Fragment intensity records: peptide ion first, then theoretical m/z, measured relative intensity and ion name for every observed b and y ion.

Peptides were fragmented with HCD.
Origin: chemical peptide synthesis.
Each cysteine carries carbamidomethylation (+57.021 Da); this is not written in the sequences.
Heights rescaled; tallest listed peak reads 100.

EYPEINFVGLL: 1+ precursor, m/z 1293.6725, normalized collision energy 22
548.344|5 "y5"
632.293|9 "b5"
662.387|19 "y6"
746.336|8 "b6"
775.471|5 "y7"
893.404|32 "b7"
992.472|82 "b8"
1001.567|55 "y9"
1049.494|36 "b9"
1162.578|100 "b10"

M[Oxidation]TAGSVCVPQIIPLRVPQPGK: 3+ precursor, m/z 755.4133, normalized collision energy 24
147.113|2 "y1"
204.134|1 "y2"
249.090|79 "b2"
301.187|18 "y3"
320.127|27 "b3"
377.149|10 "b4"
429.246|1 "y4"
464.181|8 "b5"
496.306|12 "y9²⁺"
526.298|4 "y5"
552.848|6 "y10²⁺"
563.249|6 "b6"
609.390|1 "y11²⁺"
625.367|1 "y6"
721.946|67 "y13²⁺"
723.280|2 "b7"
771.480|16 "y14²⁺"
781.468|1 "y7"
822.348|6 "b8"
851.495|74 "y15²⁺"
901.029|32 "y16²⁺"
944.545|27 "y17²⁺"
973.056|100 "y18²⁺"
982.526|5 "b18²⁺"
991.605|23 "y9"
1008.575|59 "y19²⁺"
1047.460|2 "b10"
1059.099|8 "y20²⁺"
1104.689|4 "y10"
1160.544|1 "b11"
1217.773|1 "y11"
1273.628|1 "b12"
1345.831|1 "y12"
1442.884|7 "y13"

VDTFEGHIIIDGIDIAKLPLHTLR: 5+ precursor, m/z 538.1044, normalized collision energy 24
175.119|2 "y1"
215.103|83 "b2"
263.658|11 "y4²⁺"
316.150|12 "b3"
368.727|5 "y6²⁺"
387.920|16 "y10³⁺"
389.251|11 "y3"
393.674|4 "b7²⁺"
425.269|7 "y7²⁺"
426.263|24 "y11³⁺"
463.957|9 "y12³⁺"
482.965|20 "y13³⁺"
489.316|11 "y8²⁺"
521.307|22 "y14³⁺"
524.835|55 "y9²⁺"
526.310|8 "y4"
559.002|18 "y15³⁺"
581.377|28 "y10²⁺"
596.696|20 "y16³⁺"
634.391|7 "y17³⁺"
638.890|100 "y11²⁺"
639.394|69 "y5"
680.077|8 "y18³⁺"
699.084|16 "y19³⁺"
723.943|25 "y13²⁺"
736.446|32 "y6"
742.099|45 "y20³⁺"
781.457|46 "y14²⁺"
791.121|48 "y21³⁺"
837.999|23 "y15²⁺"
849.531|5 "y7"
894.541|7 "y16²⁺"

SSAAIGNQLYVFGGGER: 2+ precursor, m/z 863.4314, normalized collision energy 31
175.071|2 "b2"
175.119|11 "y1"
246.108|25 "b3"
317.146|66 "b4"
418.204|4 "y4"
430.230|8 "b5"
475.226|24 "y5"
487.251|2 "b6"
622.294|41 "y6"
705.362|3 "y13²⁺"
721.363|34 "y7"
729.353|6 "b8"
842.437|5 "b9"
884.426|51 "y8"
997.510|30 "y9"
1125.569|16 "y10"
1239.612|18 "y11"
1296.633|100 "y12"
1409.717|20 "y13"
1480.754|4 "y14"

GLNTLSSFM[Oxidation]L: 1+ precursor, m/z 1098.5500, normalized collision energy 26
279.137|49 "y2"
285.156|8 "b3"
386.203|36 "b4"
426.206|44 "y3"
499.287|36 "b5"
513.238|26 "y4"
586.320|34 "b6"
600.270|100 "y5"
673.352|23 "b7"
713.354|38 "y6"
814.401|21 "y7"
820.420|29 "b8"
928.444|14 "y8"
967.455|36 "b9"

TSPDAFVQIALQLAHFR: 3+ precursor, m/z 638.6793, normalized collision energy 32
175.119|21 "y1"
189.087|48 "b2"
230.127|5 "y3²⁺"
265.645|5 "y4²⁺"
322.187|33 "y2"
386.217|14 "y6²⁺"
442.759|9 "y7²⁺"
459.246|42 "y3"
478.277|15 "y8²⁺"
530.283|88 "y4"
534.819|15 "y9²⁺"
598.849|19 "y10²⁺"
643.367|74 "y5"
648.383|24 "y11²⁺"
721.917|14 "y12²⁺"
757.436|20 "y13²⁺"
771.426|97 "y6"
814.949|24 "y14²⁺"
863.475|22 "y15²⁺"
884.510|62 "y7"
955.547|100 "y8"
1068.631|42 "y9"
1196.690|38 "y10"
1295.758|13 "y11"
1442.827|4 "y12"

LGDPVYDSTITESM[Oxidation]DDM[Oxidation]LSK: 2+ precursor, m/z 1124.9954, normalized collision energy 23
147.113|9 "y1"
234.145|17 "y2"
482.261|41 "b5"
645.324|37 "b6"
760.351|41 "b7"
948.431|16 "b9"
958.386|60 "y8"
982.429|98 "y17²⁺"
1061.515|36 "b10"
1087.428|32 "y9"
1188.476|100 "y10"
1291.605|32 "b12"
1301.560|32 "y11"
1402.608|13 "y12"
1489.640|15 "y13"

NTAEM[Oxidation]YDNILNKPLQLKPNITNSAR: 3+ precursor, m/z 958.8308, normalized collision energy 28
175.119|4 "y1"
216.098|38 "b2"
287.135|10 "b3"
416.178|14 "b4"
436.733|4 "y8²⁺"
500.780|10 "y9²⁺"
548.279|5 "y5"
557.322|2 "y10²⁺"
563.213|8 "b5"
621.352|4 "y11²⁺"
726.276|4 "b6"
726.420|34 "y13²⁺"
775.406|2 "y7"
790.468|13 "y14²⁺"
817.398|2 "b14²⁺"
841.303|5 "b7"
847.489|20 "y15²⁺"
872.458|100 "y8"
881.427|5 "b15²⁺"
904.031|33 "y16²⁺"
960.573|11 "y17²⁺"
1000.553|16 "y9"
1002.017|2 "b17²⁺"
1017.595|27 "y18²⁺"
1068.430|9 "b9"
1075.108|30 "y19²⁺"
1113.637|8 "y10"
1156.640|27 "y20²⁺"
1181.514|2 "b10"
1230.157|17 "y21²⁺"
1241.696|3 "y11"
1294.679|14 "y22²⁺"
1330.197|11 "y23²⁺"
1451.833|11 "y13"

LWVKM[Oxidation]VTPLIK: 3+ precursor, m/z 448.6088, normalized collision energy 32
147.113|44 "y1"
235.670|13 "y4²⁺"
260.197|47 "y2"
300.171|40 "b2"
337.688|2 "b5²⁺"
373.281|11 "y3"
399.239|5 "b3"
437.746|4 "b7²⁺"
470.334|100 "y4"
473.294|47 "y8²⁺"
486.273|2 "b8²⁺"
522.828|30 "y9²⁺"
527.334|2 "b4"
571.381|19 "y5"
615.868|22 "y10²⁺"
670.450|19 "y6"
674.369|7 "b5"
773.438|7 "b6"
817.485|47 "y7"
874.486|2 "b7"
945.580|18 "y8"
971.538|5 "b8"
1044.649|2 "y9"

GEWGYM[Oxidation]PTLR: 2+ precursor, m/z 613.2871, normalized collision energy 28
175.119|10 "y1"
187.071|14 "b2"
288.203|2 "y2"
373.151|6 "b3"
398.705|5 "y6²⁺"
430.172|13 "b4"
486.303|61 "y4"
520.255|78 "y8²⁺"
593.235|2 "b5"
633.339|38 "y5"
740.271|4 "b6"
796.402|33 "y6"
853.424|100 "y7"
1039.503|25 "y8"

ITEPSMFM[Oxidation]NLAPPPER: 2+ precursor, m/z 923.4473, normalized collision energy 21
175.119|2 "y1"
215.139|2 "b2"
344.182|1 "b3"
401.214|2 "y3"
498.267|7 "y4"
595.320|100 "y5"
659.307|3 "b6"
666.357|15 "y6"
751.860|64 "y13²⁺"
779.441|1 "y7"
806.375|2 "b7"
816.381|14 "y14²⁺"
866.905|2 "y15²⁺"
893.484|3 "y8"
953.411|1 "b8"
1040.519|3 "y9"
1067.454|2 "b9"
1180.538|6 "b10"
1187.588|8 "y10"
1251.575|37 "b11"
1318.628|1 "y11"
1348.628|2 "b12"
1405.660|2 "y12"
1445.680|1 "b13"
1502.713|6 "y13"
1631.756|1 "y14"

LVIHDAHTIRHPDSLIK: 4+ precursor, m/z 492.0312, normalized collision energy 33
147.113|34 "y1"
187.144|1 "y3²⁺"
213.160|27 "b2"
260.197|11 "y2"
325.187|1 "b6²⁺"
336.700|9 "y6²⁺"
373.281|1 "y3"
439.586|2 "y11³⁺"
460.313|10 "y4"
463.265|5 "y12³⁺"
501.607|3 "y13³⁺"
502.604|1 "b13³⁺"
531.615|5 "b14³⁺"
539.822|3 "y9²⁺"
547.294|100 "y14³⁺"
569.309|2 "b15³⁺"
578.330|5 "b5"
578.833|2 "b10²⁺"
584.988|50 "y15³⁺"
590.346|9 "y10²⁺"
618.011|17 "y16³⁺"
658.875|6 "y11²⁺"
672.393|7 "y6"
694.394|14 "y12²⁺"
751.907|38 "y13²⁺"
753.402|5 "b13²⁺"
796.918|5 "b14²⁺"
820.437|13 "y14²⁺"
853.460|10 "b15²⁺"